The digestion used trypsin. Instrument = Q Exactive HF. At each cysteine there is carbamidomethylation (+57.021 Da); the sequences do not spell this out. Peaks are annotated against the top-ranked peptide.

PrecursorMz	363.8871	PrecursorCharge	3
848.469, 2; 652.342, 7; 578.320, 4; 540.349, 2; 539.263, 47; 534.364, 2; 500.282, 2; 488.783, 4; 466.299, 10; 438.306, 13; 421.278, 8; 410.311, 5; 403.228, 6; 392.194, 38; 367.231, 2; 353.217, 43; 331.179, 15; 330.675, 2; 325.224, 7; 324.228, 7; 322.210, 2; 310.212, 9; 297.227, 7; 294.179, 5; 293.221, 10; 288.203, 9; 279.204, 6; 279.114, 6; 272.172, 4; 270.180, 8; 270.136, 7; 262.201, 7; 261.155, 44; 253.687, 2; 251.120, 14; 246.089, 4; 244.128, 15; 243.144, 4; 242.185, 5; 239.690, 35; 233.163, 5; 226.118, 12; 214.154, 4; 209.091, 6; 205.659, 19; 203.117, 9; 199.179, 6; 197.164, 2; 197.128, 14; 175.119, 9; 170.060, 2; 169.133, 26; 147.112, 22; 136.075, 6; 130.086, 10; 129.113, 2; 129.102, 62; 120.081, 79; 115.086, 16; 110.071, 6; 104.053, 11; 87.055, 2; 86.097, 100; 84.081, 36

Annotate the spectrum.
147.112,y1
261.155,y2
392.194,y3
539.263,y4
270.136,y4^2
652.342,y5
848.469,y7
488.783,y8^2
242.185,b2
438.306,b4
129.102,y1-H2O
130.086,y1-NH3
243.144,y2-H2O
244.128,y2-NH3
322.210,b3-NH3
421.278,b4-NH3
534.364,b5-NH3
410.311,a4
169.133,int. PV-CO
197.128,int. PV
246.089,int. MN
251.120,int. FM-CO
279.114,int. FM
310.212,int. PVL
325.224,int. KPV
84.081,Imm-K-NH3
86.097,Imm-L/I
87.055,Imm-N
104.053,Imm-M
120.081,Imm-F

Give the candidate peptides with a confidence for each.
IKPVLFMNK (near certain)

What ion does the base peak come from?
The peak at m/z 86.097 is assigned to Imm-L/I, which represents the immonium ion of leucine or isoleucine.

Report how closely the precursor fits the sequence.
The m/z should be 363.8878 in theory, so the error is -2.0 ppm.

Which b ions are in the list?
b2 and b4.

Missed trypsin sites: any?
No.